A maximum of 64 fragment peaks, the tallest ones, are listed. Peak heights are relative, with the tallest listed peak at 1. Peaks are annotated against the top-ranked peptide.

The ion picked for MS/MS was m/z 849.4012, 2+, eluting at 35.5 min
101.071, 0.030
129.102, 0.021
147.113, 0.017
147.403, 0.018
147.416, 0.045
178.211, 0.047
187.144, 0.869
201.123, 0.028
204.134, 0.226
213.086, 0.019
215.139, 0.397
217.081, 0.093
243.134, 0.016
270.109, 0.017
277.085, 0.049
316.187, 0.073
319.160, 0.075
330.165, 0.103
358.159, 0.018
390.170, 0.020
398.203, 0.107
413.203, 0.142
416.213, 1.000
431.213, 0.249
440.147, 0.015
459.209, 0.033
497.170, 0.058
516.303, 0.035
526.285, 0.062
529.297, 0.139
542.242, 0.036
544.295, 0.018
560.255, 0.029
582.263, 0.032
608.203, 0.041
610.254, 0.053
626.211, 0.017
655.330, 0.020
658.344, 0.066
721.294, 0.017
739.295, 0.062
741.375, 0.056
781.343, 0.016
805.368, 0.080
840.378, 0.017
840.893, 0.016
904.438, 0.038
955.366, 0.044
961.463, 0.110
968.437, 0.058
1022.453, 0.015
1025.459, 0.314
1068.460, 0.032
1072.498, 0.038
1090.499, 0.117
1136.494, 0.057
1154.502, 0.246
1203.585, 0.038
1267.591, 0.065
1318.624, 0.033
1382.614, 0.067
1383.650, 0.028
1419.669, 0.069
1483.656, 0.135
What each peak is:
m/z 416.213: y4+
m/z 187.144: a2+
m/z 215.139: b2+
m/z 1025.459: y9+
m/z 431.213: b4+
m/z 1154.502: y10+
m/z 204.134: y2+
m/z 413.203: b4-H2O+
m/z 529.297: y5+
m/z 1483.656: y13+
m/z 1090.499: y10-CH4SO+
m/z 961.463: y9-CH4SO+
m/z 398.203: y4-H2O+
m/z 330.165: internal TDI
m/z 217.081: internal TD
m/z 805.368: y7+
m/z 319.160: y3+
m/z 316.187: b3+
m/z 1419.669: y13-CH4SO+
m/z 1382.614: y12+
m/z 658.344: y6+
m/z 1267.591: y11+
m/z 526.285: b5-H2O+
m/z 497.170: internal EGYM(+15.99)
m/z 968.437: y8+
m/z 1136.494: y10-H2O+
m/z 741.375: y7-CH4SO+
m/z 277.085: internal M(+15.99)E
m/z 1203.585: y11-CH4SO+
m/z 904.438: y8-CH4SO+
m/z 516.303: a5+
m/z 1318.624: y12-CH4SO+
m/z 459.209: internal TDIE
m/z 129.102: y1-H2O+
m/z 390.170: internal M(+15.99)EL
m/z 655.330: b6-H2O+
m/z 213.086: internal PD
m/z 358.159: internal DIE
m/z 544.295: b5+
m/z 270.109: internal PDG
m/z 147.113: y1+
m/z 243.134: internal IE
m/z 840.893: p-NH3++
m/z 1022.453: b9-H2O+
m/z 440.147: internal YM(+15.99)E
Top candidate: ITTDIEGYM(+15.99)ELPDGK, very high, 99%
Molecular formula: C73H116N16O28S; Theoretical neutral mass: 1696.7866 Da; Error: +0.8 ppm; Bonds covered: 13 of 14; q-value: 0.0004; Termini: one end was not made by the enzyme

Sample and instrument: Experimental condition: run type: standard; material: synthetic tryptic peptide pool. Recorded with HCD fragmentation (instrument: Orbitrap Fusion ETD). No biological sample was used; the peptides were synthesised.